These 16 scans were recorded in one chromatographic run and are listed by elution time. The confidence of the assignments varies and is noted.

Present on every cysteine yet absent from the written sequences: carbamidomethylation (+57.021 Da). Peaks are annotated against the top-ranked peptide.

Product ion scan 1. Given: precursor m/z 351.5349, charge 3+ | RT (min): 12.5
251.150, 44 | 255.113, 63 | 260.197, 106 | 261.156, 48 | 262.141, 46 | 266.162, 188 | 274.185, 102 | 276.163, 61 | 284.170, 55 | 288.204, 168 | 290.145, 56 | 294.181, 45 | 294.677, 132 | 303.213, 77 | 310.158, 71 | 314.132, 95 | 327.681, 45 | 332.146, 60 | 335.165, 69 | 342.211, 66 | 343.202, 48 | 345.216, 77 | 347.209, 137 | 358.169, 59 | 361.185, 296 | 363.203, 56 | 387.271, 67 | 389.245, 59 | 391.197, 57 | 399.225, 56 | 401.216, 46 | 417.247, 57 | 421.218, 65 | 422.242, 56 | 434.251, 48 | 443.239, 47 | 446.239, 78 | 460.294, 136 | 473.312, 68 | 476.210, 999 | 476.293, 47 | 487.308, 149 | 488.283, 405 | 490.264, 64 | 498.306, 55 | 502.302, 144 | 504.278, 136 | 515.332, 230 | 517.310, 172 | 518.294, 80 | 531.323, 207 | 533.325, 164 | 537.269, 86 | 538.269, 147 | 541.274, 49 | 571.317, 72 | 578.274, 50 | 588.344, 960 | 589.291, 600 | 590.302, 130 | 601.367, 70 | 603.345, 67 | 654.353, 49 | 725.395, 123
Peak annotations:
  266.162 y(2)-H2O
  284.170 y(2)
  327.681 y(5)^2
  363.203 y(6)^2
  541.274 y(4)
  654.353 y(5)
  725.395 y(6)
Peptide matches: {"AIAAALQEHK isolated at M+1": "55%"}

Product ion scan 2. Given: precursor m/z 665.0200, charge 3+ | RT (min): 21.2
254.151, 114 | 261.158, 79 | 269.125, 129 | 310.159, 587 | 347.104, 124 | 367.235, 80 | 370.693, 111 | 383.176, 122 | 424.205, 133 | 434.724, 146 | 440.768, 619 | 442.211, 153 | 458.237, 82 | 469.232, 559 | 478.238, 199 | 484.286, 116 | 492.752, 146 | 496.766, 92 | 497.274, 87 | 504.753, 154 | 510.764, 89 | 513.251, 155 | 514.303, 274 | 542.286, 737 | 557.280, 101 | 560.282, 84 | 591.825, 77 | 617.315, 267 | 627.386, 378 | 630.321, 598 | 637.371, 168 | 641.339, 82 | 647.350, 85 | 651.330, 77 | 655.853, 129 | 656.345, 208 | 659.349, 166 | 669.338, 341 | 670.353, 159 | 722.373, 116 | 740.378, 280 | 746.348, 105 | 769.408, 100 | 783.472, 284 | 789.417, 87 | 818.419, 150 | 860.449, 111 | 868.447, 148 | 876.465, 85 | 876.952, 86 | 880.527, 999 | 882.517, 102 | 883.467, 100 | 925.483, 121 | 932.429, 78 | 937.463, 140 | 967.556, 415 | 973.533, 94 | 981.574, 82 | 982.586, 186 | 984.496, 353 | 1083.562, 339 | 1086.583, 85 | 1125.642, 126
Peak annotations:
  254.151 int PGV
  367.235 int PGVL
  370.693 b(6)^2
  424.205 b(2)-H2O
  434.724 b(7)^2
  440.768 y(9)^2
  442.211 b(2)
  469.232 b(8)-H2O^2
  478.238 b(8)^2
  484.286 y(10)^2
  497.274 y(5)-NH3
  504.753 b(9)-H2O^2
  513.251 b(3)
  514.303 y(5)
  557.280 b(10)^2
  627.386 y(6)
  651.330 b(5)-H2O
  659.349 p-NH3^3
  669.338 b(5)
  722.373 b(6)-H2O
  740.378 b(6)
  783.472 y(8)
  868.447 b(7)
  880.527 y(9)
  937.463 b(8)-H2O
  967.556 y(10)
  1125.642 y(12)
Peptide matches: {"SK[Biotin]AGVAQSASPGVLAAQPK": "90%"}

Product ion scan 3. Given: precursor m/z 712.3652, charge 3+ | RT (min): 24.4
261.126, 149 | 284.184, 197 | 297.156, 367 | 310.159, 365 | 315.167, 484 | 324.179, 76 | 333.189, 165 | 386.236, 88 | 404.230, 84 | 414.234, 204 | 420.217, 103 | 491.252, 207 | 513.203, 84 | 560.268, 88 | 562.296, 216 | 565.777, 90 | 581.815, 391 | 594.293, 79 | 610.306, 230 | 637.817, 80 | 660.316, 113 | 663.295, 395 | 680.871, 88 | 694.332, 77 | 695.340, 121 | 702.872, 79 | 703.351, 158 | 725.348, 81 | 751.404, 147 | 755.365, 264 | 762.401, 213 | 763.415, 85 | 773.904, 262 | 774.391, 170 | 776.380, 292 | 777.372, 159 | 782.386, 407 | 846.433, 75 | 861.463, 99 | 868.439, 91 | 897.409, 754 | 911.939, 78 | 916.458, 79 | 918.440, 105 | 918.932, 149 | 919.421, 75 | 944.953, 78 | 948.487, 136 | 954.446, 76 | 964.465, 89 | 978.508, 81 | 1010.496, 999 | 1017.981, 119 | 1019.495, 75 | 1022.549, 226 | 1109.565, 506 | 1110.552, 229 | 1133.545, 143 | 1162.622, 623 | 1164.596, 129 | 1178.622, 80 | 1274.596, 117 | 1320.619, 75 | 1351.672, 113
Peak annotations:
  491.252 y(5)
  565.777 y(9)^2
  594.293 y(10)^2
  637.817 y(11)^2
  663.295 y(7)
  762.401 b(8)
  776.380 y(8)
  911.939 y(17)^2
  1274.596 y(11)
Peptide matches: {"KLASAGAYVSGK[Biotin]LGDDGATK": "35%"}

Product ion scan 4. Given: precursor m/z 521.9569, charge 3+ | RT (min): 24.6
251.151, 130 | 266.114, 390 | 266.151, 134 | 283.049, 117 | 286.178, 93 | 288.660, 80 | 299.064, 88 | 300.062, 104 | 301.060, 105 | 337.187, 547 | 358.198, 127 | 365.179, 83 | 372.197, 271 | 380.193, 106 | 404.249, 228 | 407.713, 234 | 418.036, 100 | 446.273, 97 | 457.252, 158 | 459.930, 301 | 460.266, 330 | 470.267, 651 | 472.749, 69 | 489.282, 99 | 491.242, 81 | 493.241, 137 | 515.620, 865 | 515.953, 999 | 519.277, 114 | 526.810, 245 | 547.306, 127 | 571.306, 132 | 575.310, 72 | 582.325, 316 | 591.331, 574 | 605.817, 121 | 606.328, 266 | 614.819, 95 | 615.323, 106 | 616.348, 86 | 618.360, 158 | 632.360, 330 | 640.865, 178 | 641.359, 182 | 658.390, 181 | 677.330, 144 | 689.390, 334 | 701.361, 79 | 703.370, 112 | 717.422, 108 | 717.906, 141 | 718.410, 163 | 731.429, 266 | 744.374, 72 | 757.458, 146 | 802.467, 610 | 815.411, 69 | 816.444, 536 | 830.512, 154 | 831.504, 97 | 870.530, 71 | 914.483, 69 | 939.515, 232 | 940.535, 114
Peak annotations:
  251.151 int LH
  266.114 b(3)-NH3
  365.179 b(4)-NH3
  372.197 b(7)-H2O^2
  380.193 int ELH
  404.249 y(4)
  407.713 b(8)-H2O^2
  457.252 b(9)-H2O^2
  459.930 y(13)^3
  460.266 y(13)^3 iso1
  470.267 y(9)^2
  493.241 b(5)-H2O
  515.620 p-H2O^3
  515.953 p-NH3^3
  519.277 y(5)
  526.810 y(10)^2
  571.306 b(11)-H2O^2
  582.325 y(11)-H2O^2
  591.331 y(11)^2
  606.328 b(6)-H2O
  614.819 b(12)-H2O^2
  615.323 b(12)-H2O^2 iso1
  632.360 y(6)
  640.865 y(12)^2
  689.390 y(13)^2
  717.906 y(14)^2
  718.410 y(14)^2 iso1
  731.429 y(7)
  744.374 b(7)-NH3
  802.467 y(8)
  815.411 b(8)-NH3
  914.483 b(9)-NH3
Peptide matches: {"QGPVELHAVLDSAVK isolated at M+1": "99%"}

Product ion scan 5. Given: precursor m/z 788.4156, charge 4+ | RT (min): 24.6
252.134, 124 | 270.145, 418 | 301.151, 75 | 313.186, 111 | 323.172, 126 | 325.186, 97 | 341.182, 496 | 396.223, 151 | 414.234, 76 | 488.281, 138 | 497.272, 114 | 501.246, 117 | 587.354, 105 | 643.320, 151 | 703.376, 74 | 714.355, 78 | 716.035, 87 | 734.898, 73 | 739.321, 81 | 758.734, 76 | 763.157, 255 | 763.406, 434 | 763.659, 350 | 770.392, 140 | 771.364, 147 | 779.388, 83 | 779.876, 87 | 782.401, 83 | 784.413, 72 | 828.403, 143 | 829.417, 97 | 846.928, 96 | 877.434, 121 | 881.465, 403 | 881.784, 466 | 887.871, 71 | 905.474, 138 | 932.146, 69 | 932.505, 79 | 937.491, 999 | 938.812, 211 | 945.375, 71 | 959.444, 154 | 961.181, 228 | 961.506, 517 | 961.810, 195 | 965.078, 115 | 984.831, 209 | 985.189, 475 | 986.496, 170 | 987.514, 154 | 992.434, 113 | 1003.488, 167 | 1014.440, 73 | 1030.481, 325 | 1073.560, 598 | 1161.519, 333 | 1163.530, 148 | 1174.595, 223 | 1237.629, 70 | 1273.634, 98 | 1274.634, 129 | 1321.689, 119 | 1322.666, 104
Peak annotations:
  252.134 b(3)-H2O
  270.145 b(3)
  313.186 a(4)
  323.172 b(4)-H2O
  341.182 b(4)
  497.272 int PAAEK
  643.320 y(5)
  716.035 y(19)^3
  758.734 y(20)^3
  763.157 y(29)^4
  763.406 y(29)^4 iso1
  763.659 y(29)^4 iso2
  846.928 y(15)^2
  877.434 b(10)
  881.465 y(24)^3
  937.491 y(26)^3
  961.181 y(27)^3
  984.831 y(28)^3
  986.496 y(8)
  987.514 b(11)-H2O
  1073.560 y(9)
  1174.595 y(10)
  1237.629 y(22)^2
  1273.634 y(11)
  1274.634 y(11) iso1
  1321.689 y(24)^2
Peptide matches: {"TPAAPAPAAEKPVEKPGHQVTSPFVGTFYR": "90%"}

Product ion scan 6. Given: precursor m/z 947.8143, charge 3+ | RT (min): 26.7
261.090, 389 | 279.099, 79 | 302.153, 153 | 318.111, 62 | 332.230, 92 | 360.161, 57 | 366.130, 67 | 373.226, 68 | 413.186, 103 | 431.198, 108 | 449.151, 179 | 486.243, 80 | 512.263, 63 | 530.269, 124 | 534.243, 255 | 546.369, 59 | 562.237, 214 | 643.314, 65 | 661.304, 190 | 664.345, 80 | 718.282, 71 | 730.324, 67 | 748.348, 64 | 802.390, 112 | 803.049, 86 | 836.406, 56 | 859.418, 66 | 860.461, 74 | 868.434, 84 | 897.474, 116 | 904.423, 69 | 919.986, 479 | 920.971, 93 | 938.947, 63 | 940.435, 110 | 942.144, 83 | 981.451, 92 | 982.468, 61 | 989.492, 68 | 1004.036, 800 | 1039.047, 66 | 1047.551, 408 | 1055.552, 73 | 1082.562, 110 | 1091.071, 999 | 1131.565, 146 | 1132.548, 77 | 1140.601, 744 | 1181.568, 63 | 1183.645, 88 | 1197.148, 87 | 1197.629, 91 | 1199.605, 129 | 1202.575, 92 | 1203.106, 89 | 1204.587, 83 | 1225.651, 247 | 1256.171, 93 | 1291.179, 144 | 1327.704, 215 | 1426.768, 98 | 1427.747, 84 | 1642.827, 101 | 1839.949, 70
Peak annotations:
  261.090 b(2)
  302.153 int MGL
  318.111 int EMG
  332.230 y(3)
  431.198 int EMGL
  449.151 b(4)
  534.243 a(5)
  546.369 y(5)
  562.237 b(5)
  661.304 b(6)
  664.345 y(11)^2
  730.324 b(7)-H2O
  748.348 b(7)
  919.986 y(16)^2
  942.144 p-NH3^3
  1004.036 y(18)^2
  1039.047 y(19)-NH3^2
  1047.551 y(19)^2
  1082.562 y(20)-NH3^2
  1091.071 y(20)^2
  1140.601 y(21)^2
  1181.568 b(12)-H2O
  1183.645 y(9)
  1197.148 y(22)^2
  1225.651 y(23)^2
  1291.179 y(24)^2
  1327.704 y(11)
  1426.768 y(12)
  1642.827 y(14)
Peptide matches: {"MEMGLVSSPAPVSEVGSGPEK[Biotin]TIGKK": "80%"}

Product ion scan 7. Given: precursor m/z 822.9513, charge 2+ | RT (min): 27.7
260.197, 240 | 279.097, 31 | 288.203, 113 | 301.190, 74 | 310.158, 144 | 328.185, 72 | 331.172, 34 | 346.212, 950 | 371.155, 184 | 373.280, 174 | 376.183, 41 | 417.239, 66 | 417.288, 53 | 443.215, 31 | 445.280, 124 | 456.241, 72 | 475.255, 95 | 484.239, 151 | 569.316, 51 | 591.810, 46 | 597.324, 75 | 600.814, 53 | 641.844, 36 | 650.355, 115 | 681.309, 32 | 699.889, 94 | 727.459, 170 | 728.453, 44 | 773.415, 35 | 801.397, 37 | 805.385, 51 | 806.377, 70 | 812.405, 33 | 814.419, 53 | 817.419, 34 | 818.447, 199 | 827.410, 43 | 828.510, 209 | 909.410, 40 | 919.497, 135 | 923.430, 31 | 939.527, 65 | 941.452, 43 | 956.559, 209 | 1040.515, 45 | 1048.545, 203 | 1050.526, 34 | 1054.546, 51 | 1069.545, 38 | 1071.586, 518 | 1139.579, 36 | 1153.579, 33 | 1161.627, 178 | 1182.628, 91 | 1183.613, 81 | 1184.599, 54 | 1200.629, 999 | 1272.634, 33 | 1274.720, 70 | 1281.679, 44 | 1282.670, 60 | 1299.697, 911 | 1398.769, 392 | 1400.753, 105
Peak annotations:
  260.197 y(2)
  328.185 int VVE
  346.212 b(3)
  373.280 y(3)
  417.288 a(4)
  443.215 int VVED
  445.280 b(4)
  475.255 int FVVE
  569.316 int TK[Biotin]I
  591.810 y(8)-H2O^2
  600.814 y(8)^2
  641.844 y(9)-NH3^2
  650.355 y(9)^2
  699.889 y(10)^2
  727.459 y(4)
  773.415 y(11)^2
  817.419 b(7)
  828.510 y(5)
  939.527 y(6)-NH3
  956.559 y(6)
  1054.546 y(7)-NH3
  1071.586 y(7)
  1182.628 y(8)-H2O
  1183.613 y(8)-NH3
  1200.629 y(8)
  1272.634 b(9)
  1281.679 y(9)-H2O
  1282.670 y(9)-NH3
  1299.697 y(9)
  1398.769 y(10)
Peptide matches: {"VFVVEDQTK[Biotin]ILK": "90%"}

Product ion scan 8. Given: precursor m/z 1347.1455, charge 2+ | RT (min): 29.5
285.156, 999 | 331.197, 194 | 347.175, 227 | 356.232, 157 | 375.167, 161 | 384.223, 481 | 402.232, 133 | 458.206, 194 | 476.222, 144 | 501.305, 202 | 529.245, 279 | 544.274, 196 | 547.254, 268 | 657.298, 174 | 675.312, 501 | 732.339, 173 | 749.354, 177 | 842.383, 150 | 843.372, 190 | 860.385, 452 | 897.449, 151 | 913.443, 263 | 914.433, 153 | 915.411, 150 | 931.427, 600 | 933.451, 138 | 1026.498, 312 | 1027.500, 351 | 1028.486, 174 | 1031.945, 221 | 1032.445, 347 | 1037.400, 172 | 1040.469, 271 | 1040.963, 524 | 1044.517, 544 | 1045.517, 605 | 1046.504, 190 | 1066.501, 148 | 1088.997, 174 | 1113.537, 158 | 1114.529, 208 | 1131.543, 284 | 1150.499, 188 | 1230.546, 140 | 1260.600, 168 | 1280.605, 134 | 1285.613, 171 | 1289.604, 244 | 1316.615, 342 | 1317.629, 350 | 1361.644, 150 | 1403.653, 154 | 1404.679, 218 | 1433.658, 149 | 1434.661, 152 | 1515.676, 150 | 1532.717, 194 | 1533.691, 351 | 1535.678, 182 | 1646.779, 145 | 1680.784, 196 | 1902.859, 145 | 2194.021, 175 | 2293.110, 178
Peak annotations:
  285.156 int NGL
  331.197 y(3)
  347.175 a(4)
  375.167 b(4)
  384.223 y(4)-H2O
  402.232 y(4)
  458.206 b(5)-H2O
  476.222 b(5)
  501.305 y(5)
  529.245 b(6)-H2O
  547.254 b(6)
  657.298 b(7)-H2O
  675.312 b(7)
  732.339 b(8)
  842.383 b(9)-H2O
  843.372 b(9)-NH3
  860.385 b(9)
  931.427 b(10)
  1026.498 b(11)-H2O
  1027.500 b(11)-NH3
  1044.517 b(11)
  1045.517 b(11) iso1
  1113.537 b(12)-H2O
  1114.529 b(12)-NH3
  1131.543 b(12)
  1316.615 b(14)
  1317.629 b(14) iso1
  1403.653 b(15)
  1532.717 b(16)-H2O
  1533.691 b(16)-NH3
Peptide matches: {"MSGVTAQGQALSGQSFEDNNGLVANVV": "99%"}

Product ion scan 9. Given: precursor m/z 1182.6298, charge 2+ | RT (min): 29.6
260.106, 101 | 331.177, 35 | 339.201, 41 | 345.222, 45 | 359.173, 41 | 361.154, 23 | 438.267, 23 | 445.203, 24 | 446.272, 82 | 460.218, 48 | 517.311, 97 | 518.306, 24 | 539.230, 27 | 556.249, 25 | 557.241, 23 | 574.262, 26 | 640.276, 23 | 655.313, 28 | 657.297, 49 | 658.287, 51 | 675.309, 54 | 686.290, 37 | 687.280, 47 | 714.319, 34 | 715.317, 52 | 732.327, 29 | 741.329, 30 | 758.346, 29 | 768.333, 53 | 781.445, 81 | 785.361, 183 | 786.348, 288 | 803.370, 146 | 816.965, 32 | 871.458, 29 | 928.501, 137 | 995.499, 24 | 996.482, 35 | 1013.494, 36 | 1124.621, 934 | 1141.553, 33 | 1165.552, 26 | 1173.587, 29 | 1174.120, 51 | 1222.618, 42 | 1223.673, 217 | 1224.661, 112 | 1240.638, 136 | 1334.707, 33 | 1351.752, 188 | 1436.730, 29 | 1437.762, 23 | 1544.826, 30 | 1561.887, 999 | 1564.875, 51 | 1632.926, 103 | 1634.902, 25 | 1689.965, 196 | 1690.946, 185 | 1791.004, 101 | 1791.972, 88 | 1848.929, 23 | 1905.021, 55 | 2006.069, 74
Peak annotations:
  260.106 b(3)
  331.177 a(4)
  339.201 int PIQ
  345.222 y(3)
  359.173 b(4)
  438.267 int PIQV
  446.272 y(4)
  460.218 b(5)
  517.311 y(5)
  556.249 b(6)-H2O
  557.241 b(6)-NH3
  574.262 b(6)
  657.297 b(7)-H2O
  658.287 b(7)-NH3
  675.309 b(7)
  714.319 b(8)-H2O
  715.317 b(8)-NH3
  732.327 b(8)
  781.445 y(13)^2
  785.361 b(9)-H2O
  786.348 b(9)-NH3
  803.370 b(9)
  816.965 y(14)^2
  928.501 y(7)
  995.499 b(11)-H2O
  996.482 b(11)-NH3
  1013.494 b(11)
  1124.621 y(9)
  1141.553 b(12)
  1174.120 p-NH3^2
  1222.618 b(13)-H2O
  1223.673 y(10)
  1240.638 b(13)
  1334.707 y(11)-NH3
  1351.752 y(11)
  1436.730 b(15)
  1561.887 y(13)
  1632.926 y(14)
  1689.965 y(15)
  1791.004 y(16)
  1905.021 y(17)
  2006.069 y(18)
Peptide matches: {"GMAVTNTGAPIQVPVGK[Biotin]ATLGR": "90%"}

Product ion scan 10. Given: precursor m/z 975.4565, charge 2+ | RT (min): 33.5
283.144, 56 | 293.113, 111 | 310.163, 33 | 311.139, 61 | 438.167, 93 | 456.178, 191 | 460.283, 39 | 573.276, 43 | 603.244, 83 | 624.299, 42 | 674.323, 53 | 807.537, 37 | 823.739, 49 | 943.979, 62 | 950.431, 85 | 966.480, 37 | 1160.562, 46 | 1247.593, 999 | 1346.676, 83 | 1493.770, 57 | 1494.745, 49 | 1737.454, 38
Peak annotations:
  283.144 int YF-CO
  293.113 b(2)
  311.139 int YF
  438.167 b(3)-H2O
  456.178 b(3)
  460.283 y(4)
  603.244 b(4)
  624.299 y(11)^2
  950.431 y(8)
  1247.593 y(11)
  1346.676 y(12)
Peptide matches: {"EYYFVPSLMDEDALTR isolated at M+1": "90%"}

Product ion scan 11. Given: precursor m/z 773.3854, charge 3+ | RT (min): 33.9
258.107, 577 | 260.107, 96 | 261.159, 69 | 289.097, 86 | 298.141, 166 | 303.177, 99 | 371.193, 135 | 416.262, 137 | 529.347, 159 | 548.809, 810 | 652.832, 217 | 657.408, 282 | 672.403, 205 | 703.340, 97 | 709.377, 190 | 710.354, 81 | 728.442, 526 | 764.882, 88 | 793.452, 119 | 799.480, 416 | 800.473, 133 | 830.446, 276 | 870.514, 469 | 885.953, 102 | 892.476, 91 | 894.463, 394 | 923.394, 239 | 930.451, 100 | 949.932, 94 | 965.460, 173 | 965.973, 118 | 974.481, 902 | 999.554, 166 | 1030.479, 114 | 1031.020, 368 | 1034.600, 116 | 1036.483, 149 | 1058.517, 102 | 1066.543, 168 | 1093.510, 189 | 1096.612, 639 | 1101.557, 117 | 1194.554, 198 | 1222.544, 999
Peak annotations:
  258.107 b(3)
  289.097 int CQ
  298.141 int PEA
  303.177 y(2)
  371.193 b(4)
  416.262 y(3)
  529.347 y(4)
  548.809 y(10)^2
  652.832 y(12)^2
  657.408 y(5)
  709.377 y(13)^2
  728.442 y(6)
  764.882 y(14)-H2O^2
  799.480 y(7)
  830.446 y(15)^2
  870.514 y(8)
  885.953 y(16)-NH3^2
  894.463 y(16)^2
  965.973 y(17)-NH3^2
  974.481 y(17)^2
  999.554 y(9)
  1031.020 y(18)^2
  1066.543 y(19)^2
  1096.612 y(10)
  1222.544 b(11)
Peptide matches: {"DAALCQLELGEPEAAAQLLQR and a sodium ion in place of a proton (+21.982 Da), position not fixed by the fragments": "90%"}

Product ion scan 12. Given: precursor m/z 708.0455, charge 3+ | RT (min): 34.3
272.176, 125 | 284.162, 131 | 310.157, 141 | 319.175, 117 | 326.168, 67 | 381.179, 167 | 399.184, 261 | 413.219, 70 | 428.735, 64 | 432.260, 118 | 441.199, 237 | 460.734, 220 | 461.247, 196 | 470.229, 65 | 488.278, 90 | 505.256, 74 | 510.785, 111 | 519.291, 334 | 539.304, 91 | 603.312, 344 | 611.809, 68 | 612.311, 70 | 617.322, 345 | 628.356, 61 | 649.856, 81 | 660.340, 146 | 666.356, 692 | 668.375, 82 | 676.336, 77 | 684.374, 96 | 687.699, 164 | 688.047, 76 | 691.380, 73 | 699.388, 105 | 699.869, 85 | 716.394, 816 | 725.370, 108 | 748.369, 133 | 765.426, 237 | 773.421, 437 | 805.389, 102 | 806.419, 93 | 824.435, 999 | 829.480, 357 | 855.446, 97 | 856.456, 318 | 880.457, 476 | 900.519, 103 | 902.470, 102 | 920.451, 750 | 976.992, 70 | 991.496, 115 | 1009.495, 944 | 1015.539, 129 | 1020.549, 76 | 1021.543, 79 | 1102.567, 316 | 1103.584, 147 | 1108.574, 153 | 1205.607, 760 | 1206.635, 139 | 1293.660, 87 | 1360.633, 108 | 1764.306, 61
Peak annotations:
  284.162 int PVS
  461.247 b(7)^2
  488.278 y(4)
  510.785 b(8)^2
  539.304 b(3)
  611.809 b(10)^2
  612.311 b(10)^2 iso1
  617.322 y(5)
  649.856 y(12)^2
  699.388 y(13)^2
  716.394 y(6)
  725.370 b(5)
  806.419 b(6)-H2O
  824.435 b(6)
  829.480 y(7)
  900.519 y(8)
  1015.539 y(9)
  1020.549 b(8)
  1102.567 y(10)
  1205.607 b(10)-NH3
  1293.660 b(11)
Peptide matches: {"LAK[Biotin]GEVPVSDAIVEEALR": "45%"}

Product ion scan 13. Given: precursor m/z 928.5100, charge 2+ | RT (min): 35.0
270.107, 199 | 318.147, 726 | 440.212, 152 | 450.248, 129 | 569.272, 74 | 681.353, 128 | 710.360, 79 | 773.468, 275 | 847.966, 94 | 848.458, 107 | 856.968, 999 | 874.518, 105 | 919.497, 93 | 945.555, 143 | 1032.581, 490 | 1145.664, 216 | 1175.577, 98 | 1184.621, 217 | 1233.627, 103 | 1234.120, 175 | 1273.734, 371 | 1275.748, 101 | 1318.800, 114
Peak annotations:
  270.107 int PGD
  440.212 int PGDGL
  450.248 y(4)
  710.360 b(9)
  773.468 y(7)
  847.966 y(18)-H2O^2
  848.458 y(18)-NH3^2
  856.968 y(18)^2
  874.518 y(8)
  919.497 p-NH3^2
  945.555 y(9)
  1032.581 y(10)
  1145.664 y(11)
  1273.734 y(13)
Peptide matches: {"AAPGDGLGALSATPLIGFAR isolated at M+1": "90%"}

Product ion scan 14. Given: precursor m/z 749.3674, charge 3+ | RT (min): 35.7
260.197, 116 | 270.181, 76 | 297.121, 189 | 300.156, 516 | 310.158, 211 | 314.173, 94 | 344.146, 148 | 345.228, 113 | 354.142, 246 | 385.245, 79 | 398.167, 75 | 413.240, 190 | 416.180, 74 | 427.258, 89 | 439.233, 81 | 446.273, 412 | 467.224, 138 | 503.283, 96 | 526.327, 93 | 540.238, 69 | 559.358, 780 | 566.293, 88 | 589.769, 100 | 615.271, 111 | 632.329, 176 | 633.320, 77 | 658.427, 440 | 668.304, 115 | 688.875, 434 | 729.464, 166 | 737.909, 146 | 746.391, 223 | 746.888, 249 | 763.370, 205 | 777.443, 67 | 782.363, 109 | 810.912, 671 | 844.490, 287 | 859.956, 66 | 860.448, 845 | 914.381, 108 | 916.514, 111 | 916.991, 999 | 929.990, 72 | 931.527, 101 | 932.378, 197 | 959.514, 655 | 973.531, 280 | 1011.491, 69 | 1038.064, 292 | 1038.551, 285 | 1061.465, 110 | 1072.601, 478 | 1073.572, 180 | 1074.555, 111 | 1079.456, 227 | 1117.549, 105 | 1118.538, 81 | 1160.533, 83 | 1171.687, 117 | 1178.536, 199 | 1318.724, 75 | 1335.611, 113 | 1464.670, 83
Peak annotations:
  260.197 y(2)
  297.121 b(3)-H2O
  354.142 b(4)-H2O
  467.224 b(5)-H2O
  503.283 y(4)
  566.293 b(6)-H2O
  632.329 y(5)
  668.304 y(9)^2
  763.370 y(6)
  782.363 y(11)^2
  1117.549 y(7)
  1335.611 y(9)
  1464.670 y(10)
Peptide matches: {"EGQGLVVVEAM[Oxidation]K[Biotin]MENELK": "35%"}

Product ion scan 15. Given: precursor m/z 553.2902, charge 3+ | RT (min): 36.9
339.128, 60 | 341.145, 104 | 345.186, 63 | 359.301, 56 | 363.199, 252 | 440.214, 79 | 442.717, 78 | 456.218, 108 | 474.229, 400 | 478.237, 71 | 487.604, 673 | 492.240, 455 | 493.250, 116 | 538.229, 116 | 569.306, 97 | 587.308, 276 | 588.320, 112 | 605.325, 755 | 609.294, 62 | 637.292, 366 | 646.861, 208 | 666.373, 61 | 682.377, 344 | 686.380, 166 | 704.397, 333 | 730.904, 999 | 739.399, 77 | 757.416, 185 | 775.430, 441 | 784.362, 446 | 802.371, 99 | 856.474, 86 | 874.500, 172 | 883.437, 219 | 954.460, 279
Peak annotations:
  339.128 int GS[Dehydrated]PD
  341.145 int PDQ
  345.186 y(3)-H2O
  363.199 y(3)
  440.214 int PDQV
  474.229 y(4)-H2O
  492.240 y(4)
  538.229 b(6)
  587.308 y(5)-H2O
  605.325 y(5)
  637.292 b(7)
  682.377 y(12)^2
  686.380 y(6)-H2O
  704.397 y(6)
  730.904 y(13)^2
  757.416 y(7)-H2O
  775.430 y(7)
  784.362 b(8)
  856.474 y(8)-H2O
  874.500 y(8)
  883.437 b(9)
  954.460 b(10)
Peptide matches: {"AGS[Dehydrated]PDQVFVAVLESTR": "65%", "AGSPD[Dehydrated]QVFVAVLESTR": "20%"}
Too few site-determining ions to place the modification firmly.

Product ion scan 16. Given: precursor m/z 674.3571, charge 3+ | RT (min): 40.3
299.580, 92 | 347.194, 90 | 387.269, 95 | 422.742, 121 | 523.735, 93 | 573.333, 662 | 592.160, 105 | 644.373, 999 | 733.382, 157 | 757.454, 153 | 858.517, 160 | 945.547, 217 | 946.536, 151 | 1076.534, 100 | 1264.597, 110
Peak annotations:
  387.269 y(3)
  573.333 y(5)
  644.373 y(6)
  757.454 y(7)
  858.517 y(8)
  945.547 y(9)
  1076.534 b(9)
  1264.597 b(11)
Peptide matches: {"FSDQDEKLLSTIAGEVLR": "90%"}

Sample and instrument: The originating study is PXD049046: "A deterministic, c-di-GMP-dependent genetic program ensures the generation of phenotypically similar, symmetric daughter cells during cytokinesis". The sample was sourced from Myxococcus xanthus. The study asks how the diguanylate cyclase DmxA is recruited to the cell division site in Myxococcus xanthus and how its cytokinesis-timed c-di-GMP burst yields phenotypically similar daughter cells. Proximity labelling with miniTurbo-tagged baits (DmxA, FtsK) versus an sfGFP-miniTurbo control was used in cephalexin-treated cells to find divisome partners. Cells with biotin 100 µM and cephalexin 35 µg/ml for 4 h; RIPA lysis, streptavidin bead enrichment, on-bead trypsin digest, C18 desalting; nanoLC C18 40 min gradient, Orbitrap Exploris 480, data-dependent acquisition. Recorded for this sample: material: cells; treatment: biotin 100 µM and cephalexin 35 µg/ml; time: 4 h; medium: 1% CTT liquid medium; extract: streptavidin enrichment of biotinylated proteins, on-bead tryptic digest. Proteins were cut into peptides with trypsin. Instrument used: Orbitrap Exploris 480. Fragmentation used: HCD.